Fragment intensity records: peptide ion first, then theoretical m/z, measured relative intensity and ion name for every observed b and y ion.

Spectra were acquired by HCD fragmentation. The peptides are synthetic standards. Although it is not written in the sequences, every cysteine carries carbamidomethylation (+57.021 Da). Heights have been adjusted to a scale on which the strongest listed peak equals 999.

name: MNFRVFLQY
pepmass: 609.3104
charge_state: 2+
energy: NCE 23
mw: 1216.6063
Mass         intensity    Annotation
======================================
182.081      371          y1
246.091      125          b2
310.140      362          y2
393.159      23           b3
398.202      81           b6^2
423.224      122          y3
454.744      229          b7^2
518.773      999          b8^2
543.790      5            y8^2
549.260      69           b4
570.292      44           y4
648.329      154          b5
669.361      16           y5
795.397      427          b6
825.462      40           y6
908.481      926          b7
972.530      112          y7
1036.540     480          b8
1086.573     74           y8

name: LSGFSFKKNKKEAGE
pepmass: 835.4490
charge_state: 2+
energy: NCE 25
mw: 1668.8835
Mass         intensity    Annotation
======================================
205.082      63           y2
405.162      73           y4
533.257      233          y5
633.372      414          b11^2
661.352      85           y6
697.893      608          b12^2
706.880      61           y12^2
733.412      999          b13^2
735.391      278          y13^2
761.922      603          b14^2
767.409      83           b7
775.394      180          y7
778.907      290          y14^2
895.504      95           b8
903.489      222          y8
1009.547     108          b9
1031.584     109          y9
1137.641     95           b10
1178.653     100          y10
1265.685     131          y11

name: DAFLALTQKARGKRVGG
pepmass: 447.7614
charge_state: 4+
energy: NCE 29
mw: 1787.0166
Mass         intensity    Annotation
======================================
133.061      16           y2
187.071      261          b2
334.140      71           b3
386.567      59           y11^3
400.746      17           y8^2
424.262      151          y12^3
447.941      581          y13^3
464.794      40           y9^2
485.635      648          y14^3
528.823      102          y10^2
534.658      571          y15^3
558.337      32           y16^3
573.347      25           y6
579.347      431          y11^2
635.889      413          y12^2
671.407      999          y13^2
727.949      138          y14^2

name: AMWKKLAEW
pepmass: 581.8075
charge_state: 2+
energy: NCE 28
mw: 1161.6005
Mass         intensity    Annotation
======================================
203.085      282          b2
205.097      712          y1
334.140      58           y2
389.164      81           b3
405.177      32           y3
479.763      275          b8^2
480.769      999          y7^2
517.259      42           b4
518.261      39           y4
546.289      466          y8^2
645.354      97           b5
646.356      333          y5
758.438      188          b6
774.451      503          y6
829.475      250          b7
958.518      405          b8
960.530      749          y7

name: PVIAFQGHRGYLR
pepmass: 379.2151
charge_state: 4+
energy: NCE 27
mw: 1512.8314
Mass         intensity    Annotation
======================================
175.119      91           y1
197.128      218          b2
267.821      25           y6^3
286.828      35           y7^3
288.203      12           y2
310.213      253          b3
332.698      39           y5^2
378.537      27           y9^3
381.250      370          b4
401.228      107          y6^2
402.216      25           y10^3
429.738      999          y7^2
439.911      43           y11^3
451.266      9            y3
472.933      3            y12^3
493.768      430          y8^2
508.288      65           y4
528.318      63           b5
567.302      332          y9^2
602.820      776          y10^2
659.362      97           y11^2

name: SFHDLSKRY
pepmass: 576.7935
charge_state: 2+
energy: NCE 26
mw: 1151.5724
Mass         intensity    Annotation
======================================
182.081      105          y1
235.108      17           b2
338.182      25           y2
372.167      138          b3
459.743      999          y7^2
466.277      26           y3
486.257      139          b8^2
487.194      98           b4
533.277      81           y8^2
553.309      100          y4
600.278      44           b5
666.393      135          y5
687.310      21           b6
781.420      295          y6
918.479      115          y7

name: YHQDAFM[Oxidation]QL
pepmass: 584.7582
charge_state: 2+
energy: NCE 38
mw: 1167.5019
Mass         intensity    Annotation
======================================
132.102      150          y1
260.160      95           y2
301.130      999          b2
308.130      15           b5^2
381.664      23           b6^2
407.196      45           y3
429.188      282          b3
544.215      320          b4
615.252      765          b5
762.321      793          b6
909.356      90           b7
1037.415     17           b8

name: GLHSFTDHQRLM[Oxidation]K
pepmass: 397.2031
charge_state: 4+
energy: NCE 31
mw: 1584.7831
Mass         intensity    Annotation
======================================
147.113      678          y1
171.113      319          b2
276.822      483          y6^3
308.172      524          b3
346.200      198          y5^2
395.204      205          b4
397.869      348          y9^3
414.729      999          y6^2
472.243      473          y7^2
472.566      552          y11^3
522.766      702          y8^2
542.272      177          b5
563.333      167          y4
596.301      221          y9^2
639.817      204          y10^2
691.392      362          y5

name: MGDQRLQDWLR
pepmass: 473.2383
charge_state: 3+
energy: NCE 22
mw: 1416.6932
Mass         intensity    Annotation
======================================
175.119      11           y1
189.069      39           b2
237.645      1            y3^2
288.203      12           y2
294.632      6            b5^2
295.158      2            y4^2
304.096      21           b3
359.188      2            y5^2
415.203      17           b7^2
432.155      2            b4
472.716      16           b8^2
474.282      38           y3
493.780      20           y7^2
557.809      157          y8^2
565.756      2            b9^2
588.256      2            b5
589.309      31           y4
615.323      162          y9^2
622.298      2            b10^2
643.834      999          y10^2
717.368      9            y5
829.398      1            b7
830.452      4            y6
944.425      1            b8

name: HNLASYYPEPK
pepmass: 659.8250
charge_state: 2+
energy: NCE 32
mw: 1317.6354
Mass         intensity    Annotation
======================================
147.113      85           y1
244.166      999          y2
252.109      490          b2
343.666      3            b6^2
365.193      134          b3
373.208      17           y3
425.198      6            b7^2
436.230      107          b4
470.261      404          y4
473.725      4            b8^2
523.262      47           b5
591.295      4            y10^2
633.324      91           y5
686.326      125          b6
796.388      34           y6
849.389      170          b7
883.420      80           y7
946.442      9            b8
954.457      126          y8
1067.541     139          y9
1075.484     93           b9
1181.584     140          y10